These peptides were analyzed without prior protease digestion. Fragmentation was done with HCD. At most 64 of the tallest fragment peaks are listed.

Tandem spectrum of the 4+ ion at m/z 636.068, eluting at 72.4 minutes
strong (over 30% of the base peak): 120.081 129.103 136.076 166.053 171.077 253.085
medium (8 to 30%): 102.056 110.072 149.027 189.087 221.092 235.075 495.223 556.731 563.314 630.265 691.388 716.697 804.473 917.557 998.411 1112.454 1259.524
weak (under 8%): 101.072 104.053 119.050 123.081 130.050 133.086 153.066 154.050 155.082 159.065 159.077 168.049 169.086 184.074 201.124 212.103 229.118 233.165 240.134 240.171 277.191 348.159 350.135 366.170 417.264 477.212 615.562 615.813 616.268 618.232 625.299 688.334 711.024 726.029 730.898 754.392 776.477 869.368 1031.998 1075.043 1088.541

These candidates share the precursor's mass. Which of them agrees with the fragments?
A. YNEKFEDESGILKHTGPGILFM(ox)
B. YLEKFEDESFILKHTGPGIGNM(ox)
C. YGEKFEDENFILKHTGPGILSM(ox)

C, YGEKFEDENFILKHTGPGILSM(ox).

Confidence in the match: very high, 99%
Fragment ions:
- imm. E, 102.06
- imm. M, 104.05
- imm. H, 110.07
- imm. F, 120.08
- imm. Y, 136.08
- internal GP, 155.08
- internal TG, 159.08
- y1, 166.05
- y2-CH4SO, 189.09
- internal LS, 201.12
- internal GPG, 212.10
- b2, 221.09
- y2-H2O, 235.08
- y2, 253.09
- y3-H2O, 348.16
- b3, 350.14
- y3, 366.17
- b9(2+), 556.73
- b5, 625.30
- b10(2+), 630.27
- b18(3+), 688.33
- b19(3+), 726.03
- b7, 869.37
- b8, 998.41
- b18(2+), 1032.00
- b19(2+), 1088.54
- b9, 1112.45
- b10, 1259.52